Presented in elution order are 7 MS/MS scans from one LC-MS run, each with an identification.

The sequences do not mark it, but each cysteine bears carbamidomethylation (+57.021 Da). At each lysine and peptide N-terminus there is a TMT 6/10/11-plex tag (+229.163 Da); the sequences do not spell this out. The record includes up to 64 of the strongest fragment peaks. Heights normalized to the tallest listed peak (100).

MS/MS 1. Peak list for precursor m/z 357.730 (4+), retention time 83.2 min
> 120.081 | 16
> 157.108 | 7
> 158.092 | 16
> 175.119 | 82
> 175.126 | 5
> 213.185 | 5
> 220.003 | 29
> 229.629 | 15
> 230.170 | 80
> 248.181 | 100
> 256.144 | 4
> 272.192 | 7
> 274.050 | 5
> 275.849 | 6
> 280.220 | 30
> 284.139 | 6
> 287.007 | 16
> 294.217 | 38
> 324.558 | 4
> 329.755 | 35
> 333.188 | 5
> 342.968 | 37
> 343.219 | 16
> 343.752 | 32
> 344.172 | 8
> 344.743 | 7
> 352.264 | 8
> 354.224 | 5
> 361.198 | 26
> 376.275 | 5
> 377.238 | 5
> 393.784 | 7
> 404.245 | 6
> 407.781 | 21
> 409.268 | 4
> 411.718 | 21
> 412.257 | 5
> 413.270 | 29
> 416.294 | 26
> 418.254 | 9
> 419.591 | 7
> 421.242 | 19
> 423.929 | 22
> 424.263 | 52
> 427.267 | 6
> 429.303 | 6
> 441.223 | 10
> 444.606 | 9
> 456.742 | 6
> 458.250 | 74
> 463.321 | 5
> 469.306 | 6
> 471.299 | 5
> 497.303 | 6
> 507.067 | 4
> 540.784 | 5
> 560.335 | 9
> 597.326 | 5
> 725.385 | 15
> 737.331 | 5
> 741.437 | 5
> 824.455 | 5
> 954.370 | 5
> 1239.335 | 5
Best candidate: KVQRPWR (0.99)
Identified fragments:
175.119: y1 +R
361.198: y2 +W
458.250: y3 +P
229.629: y3^2
421.242: y6^2 +VQR
294.217: b1^2 +K
343.752: b2^2 +V
407.781: b3^2 +Q
157.108: y1-H2O
158.092: y1-NH3
344.172: y2-NH3
441.223: y3-NH3
597.326: y4-NH3
725.385: y5-NH3
824.455: y6-NH3
230.170: intact tag

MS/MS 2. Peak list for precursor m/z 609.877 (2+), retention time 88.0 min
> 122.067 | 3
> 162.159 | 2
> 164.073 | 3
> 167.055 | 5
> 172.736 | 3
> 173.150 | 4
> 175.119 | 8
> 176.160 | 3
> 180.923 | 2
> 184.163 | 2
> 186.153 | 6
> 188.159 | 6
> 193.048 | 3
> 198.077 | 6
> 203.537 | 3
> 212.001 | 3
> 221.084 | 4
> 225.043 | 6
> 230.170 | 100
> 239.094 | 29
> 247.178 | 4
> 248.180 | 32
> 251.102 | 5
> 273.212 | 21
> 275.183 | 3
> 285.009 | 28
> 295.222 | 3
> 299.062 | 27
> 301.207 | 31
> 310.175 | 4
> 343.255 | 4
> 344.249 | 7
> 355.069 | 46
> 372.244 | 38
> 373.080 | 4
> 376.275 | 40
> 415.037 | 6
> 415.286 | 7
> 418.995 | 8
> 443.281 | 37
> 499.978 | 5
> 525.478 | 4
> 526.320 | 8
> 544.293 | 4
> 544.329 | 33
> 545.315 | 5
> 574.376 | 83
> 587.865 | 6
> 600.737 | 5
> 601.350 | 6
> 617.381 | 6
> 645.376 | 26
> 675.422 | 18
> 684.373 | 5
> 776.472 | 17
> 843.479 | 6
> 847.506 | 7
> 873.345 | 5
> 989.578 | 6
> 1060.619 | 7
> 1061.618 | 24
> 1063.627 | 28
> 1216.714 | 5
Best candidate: AAATTPTK (0.99)
Identified fragments:
376.275: y1 +K
574.376: y3 +PT
675.422: y4 +T
776.472: y5 +T
847.506: y6 +A
301.207: b1 +A
372.244: b2 +A
443.281: b3 +A
544.329: b4 +T
645.376: b5 +T
843.479: b7 +PT
526.320: b4-H2O
273.212: a1
344.249: a2
415.286: a3
617.381: a5
230.170: intact tag

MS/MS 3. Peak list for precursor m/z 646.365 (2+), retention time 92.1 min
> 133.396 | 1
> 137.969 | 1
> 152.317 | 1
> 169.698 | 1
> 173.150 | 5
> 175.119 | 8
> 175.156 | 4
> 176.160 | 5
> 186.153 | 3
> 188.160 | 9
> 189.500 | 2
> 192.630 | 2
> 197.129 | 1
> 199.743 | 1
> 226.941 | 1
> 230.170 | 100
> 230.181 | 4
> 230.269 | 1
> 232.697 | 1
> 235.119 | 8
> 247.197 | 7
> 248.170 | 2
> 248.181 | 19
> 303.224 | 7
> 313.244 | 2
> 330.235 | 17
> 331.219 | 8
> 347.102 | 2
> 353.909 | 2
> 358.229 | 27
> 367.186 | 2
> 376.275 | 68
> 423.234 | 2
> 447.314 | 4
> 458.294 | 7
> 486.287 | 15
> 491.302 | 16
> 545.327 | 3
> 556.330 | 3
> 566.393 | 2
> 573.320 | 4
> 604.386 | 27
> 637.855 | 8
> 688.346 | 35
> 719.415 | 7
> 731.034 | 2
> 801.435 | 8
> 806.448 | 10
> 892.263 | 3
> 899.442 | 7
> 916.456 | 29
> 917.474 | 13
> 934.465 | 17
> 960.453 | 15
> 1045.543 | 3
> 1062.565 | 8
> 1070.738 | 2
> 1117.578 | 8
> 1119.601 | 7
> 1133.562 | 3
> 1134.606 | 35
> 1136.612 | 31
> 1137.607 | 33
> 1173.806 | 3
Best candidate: QQSDLDK (0.99)
Identified fragments:
376.275: y1 +K
491.302: y2 +D
604.386: y3 +L
719.415: y4 +D
806.448: y5 +S
358.229: b1 +Q
486.287: b2 +Q
573.320: b3 +S
688.346: b4 +D
801.435: b5 +L
916.456: b6 +D
917.474: y6-NH3
330.235: a1
458.294: a2
545.327: a3
637.855: precursor-NH3^2
230.170: intact tag

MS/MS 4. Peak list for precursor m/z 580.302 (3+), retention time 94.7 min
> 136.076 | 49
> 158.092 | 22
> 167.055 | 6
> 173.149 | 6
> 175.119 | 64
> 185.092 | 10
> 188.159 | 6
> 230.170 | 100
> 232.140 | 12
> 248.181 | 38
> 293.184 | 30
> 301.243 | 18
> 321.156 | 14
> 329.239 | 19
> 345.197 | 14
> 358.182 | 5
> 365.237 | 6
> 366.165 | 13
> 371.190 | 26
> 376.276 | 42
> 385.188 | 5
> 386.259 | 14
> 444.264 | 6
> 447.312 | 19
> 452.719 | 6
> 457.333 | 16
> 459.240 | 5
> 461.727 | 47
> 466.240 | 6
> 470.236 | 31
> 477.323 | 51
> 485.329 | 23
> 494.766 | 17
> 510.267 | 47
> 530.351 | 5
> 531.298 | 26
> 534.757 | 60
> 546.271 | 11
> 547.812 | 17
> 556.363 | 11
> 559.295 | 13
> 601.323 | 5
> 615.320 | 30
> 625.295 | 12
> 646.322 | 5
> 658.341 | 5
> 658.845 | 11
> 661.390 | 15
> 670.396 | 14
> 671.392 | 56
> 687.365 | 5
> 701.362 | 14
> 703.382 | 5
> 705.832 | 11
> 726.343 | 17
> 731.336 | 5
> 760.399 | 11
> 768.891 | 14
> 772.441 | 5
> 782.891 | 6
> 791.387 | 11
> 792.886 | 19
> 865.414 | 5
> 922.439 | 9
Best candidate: VGVADEGRTDTAYR (0.99)
Identified fragments:
175.119: y1 +R
510.267: y4 +TAY
625.295: y5 +D
726.343: y6 +T
470.236: y8^2 +GR
534.757: y9^2 +E
705.832: y13^2
329.239: b1 +V
386.259: b2 +G
485.329: b3 +V
556.363: b4 +A
671.392: b5 +D
615.320: b10^2
701.362: b12^2 +TA
782.891: b13^2 +Y
158.092: y1-NH3
321.156: y2-NH3
865.414: y7-NH3
922.439: y8-NH3
461.727: y8-NH3^2
301.243: a1
457.333: a3
136.076: immonium Y
230.170: intact tag

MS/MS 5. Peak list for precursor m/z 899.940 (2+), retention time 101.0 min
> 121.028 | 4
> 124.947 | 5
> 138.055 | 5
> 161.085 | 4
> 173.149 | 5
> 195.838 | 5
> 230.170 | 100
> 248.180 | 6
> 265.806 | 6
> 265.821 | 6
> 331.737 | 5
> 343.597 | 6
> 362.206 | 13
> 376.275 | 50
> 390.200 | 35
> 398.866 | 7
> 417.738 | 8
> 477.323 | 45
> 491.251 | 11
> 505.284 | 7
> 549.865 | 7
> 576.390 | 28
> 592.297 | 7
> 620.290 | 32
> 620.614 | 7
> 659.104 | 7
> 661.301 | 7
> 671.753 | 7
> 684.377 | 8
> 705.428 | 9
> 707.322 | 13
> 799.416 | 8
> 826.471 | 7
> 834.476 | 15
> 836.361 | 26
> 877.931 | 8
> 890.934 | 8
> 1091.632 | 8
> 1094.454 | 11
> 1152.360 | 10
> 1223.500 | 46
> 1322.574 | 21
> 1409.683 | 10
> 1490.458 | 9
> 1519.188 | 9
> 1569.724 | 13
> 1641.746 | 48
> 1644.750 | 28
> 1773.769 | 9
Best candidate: CTESEEEEVTK (0.99)
Identified fragments:
376.275: y1 +K
477.323: y2 +T
576.390: y3 +V
705.428: y4 +E
834.476: y5 +E
417.738: y5^2
1409.683: y10
390.200: b1 +C
491.251: b2 +T
620.290: b3 +E
707.322: b4 +S
836.361: b5 +E
1094.454: b7 +EE
1223.500: b8 +E
1322.574: b9 +V
362.206: a1
592.297: a3
890.934: precursor-H2O^2
230.170: intact tag

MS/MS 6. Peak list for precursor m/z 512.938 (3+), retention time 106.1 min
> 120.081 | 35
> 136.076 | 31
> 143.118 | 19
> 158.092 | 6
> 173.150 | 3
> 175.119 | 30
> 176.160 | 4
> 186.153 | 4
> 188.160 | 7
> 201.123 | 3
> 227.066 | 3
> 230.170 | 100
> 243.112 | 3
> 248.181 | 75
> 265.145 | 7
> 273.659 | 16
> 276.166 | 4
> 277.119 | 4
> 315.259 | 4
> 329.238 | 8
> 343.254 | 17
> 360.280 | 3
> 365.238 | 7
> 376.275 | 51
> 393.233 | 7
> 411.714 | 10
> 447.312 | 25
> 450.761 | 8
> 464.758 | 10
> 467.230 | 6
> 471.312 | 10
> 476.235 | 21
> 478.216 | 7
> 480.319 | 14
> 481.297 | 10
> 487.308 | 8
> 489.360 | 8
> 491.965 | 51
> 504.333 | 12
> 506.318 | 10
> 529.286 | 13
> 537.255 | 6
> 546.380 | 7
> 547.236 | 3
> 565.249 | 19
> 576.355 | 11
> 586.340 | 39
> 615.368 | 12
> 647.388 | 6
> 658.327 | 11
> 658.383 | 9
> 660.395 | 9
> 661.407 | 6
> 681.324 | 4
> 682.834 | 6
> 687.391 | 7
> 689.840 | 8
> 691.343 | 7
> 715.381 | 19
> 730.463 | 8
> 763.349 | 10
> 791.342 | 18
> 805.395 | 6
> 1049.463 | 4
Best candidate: LQDEFENRTR (0.99)
Identified fragments:
175.119: y1 +R
276.166: y2 +T
273.659: y4^2 +NR
411.714: y6^2 +FE
476.235: y7^2 +E
343.254: b1 +L
471.312: b2 +Q
586.340: b3 +D
715.381: b4 +E
158.092: y1-NH3
529.286: y4-NH3
265.145: y4-NH3^2
658.327: y5-NH3
805.395: y6-NH3
467.230: y7-H2O^2
1049.463: y8-NH3
315.259: a1
687.391: a4
120.081: immonium F
230.170: intact tag

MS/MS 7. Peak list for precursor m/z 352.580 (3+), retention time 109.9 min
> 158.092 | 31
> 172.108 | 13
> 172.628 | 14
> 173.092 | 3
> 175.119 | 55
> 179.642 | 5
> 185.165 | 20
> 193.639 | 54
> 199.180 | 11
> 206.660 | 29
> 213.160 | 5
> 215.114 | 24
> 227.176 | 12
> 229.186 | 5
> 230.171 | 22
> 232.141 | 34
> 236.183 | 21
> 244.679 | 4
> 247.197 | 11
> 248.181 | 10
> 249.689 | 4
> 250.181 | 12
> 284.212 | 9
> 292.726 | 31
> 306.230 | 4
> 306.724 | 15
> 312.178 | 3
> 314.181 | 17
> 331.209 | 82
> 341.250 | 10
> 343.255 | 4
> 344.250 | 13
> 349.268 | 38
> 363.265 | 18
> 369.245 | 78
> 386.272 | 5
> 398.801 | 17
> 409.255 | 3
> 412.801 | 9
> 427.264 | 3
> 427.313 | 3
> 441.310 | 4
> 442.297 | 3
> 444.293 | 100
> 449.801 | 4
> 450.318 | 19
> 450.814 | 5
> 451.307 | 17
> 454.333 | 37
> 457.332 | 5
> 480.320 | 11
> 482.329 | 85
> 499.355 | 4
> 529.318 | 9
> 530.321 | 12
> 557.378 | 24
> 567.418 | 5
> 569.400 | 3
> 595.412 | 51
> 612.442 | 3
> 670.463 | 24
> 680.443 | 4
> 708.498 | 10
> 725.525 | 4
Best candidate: RLILVGR (0.99)
Identified fragments:
175.119: y1 +R
232.141: y2 +G
331.209: y3 +V
444.293: y4 +L
557.378: y5 +I
670.463: y6 +L
386.272: b1 +R
193.639: b1^2
499.355: b2 +L
250.181: b2^2
612.442: b3 +I
306.724: b3^2
725.525: b4 +L
363.265: b4^2
412.801: b5^2 +V
441.310: b6^2 +G
158.092: y1-NH3
215.114: y2-NH3
314.181: y3-NH3
427.264: y4-NH3
482.329: b2-NH3
595.412: b3-NH3
708.498: b4-NH3
185.165: internal LV-CO
199.180: internal LI-CO
213.160: internal LV
227.176: internal LI
230.171: intact tag

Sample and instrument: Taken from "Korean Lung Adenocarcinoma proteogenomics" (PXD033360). The analysed material came from Homo sapiens. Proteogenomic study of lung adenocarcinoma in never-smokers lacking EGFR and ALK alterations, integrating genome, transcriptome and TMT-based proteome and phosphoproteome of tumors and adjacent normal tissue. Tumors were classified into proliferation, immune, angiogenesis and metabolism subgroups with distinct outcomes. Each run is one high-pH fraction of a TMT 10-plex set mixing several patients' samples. The sample: material: lung tissue; clinical group: never-smoker lung adenocarcinoma without EGFR or ALK alteration; extract: tryptic peptides, high-pH reversed-phase fraction, global proteome; fraction: 23. Proteins were proteolysed with trypsin. The instrument in this experiment was Q Exactive; ions were fragmented by HCD.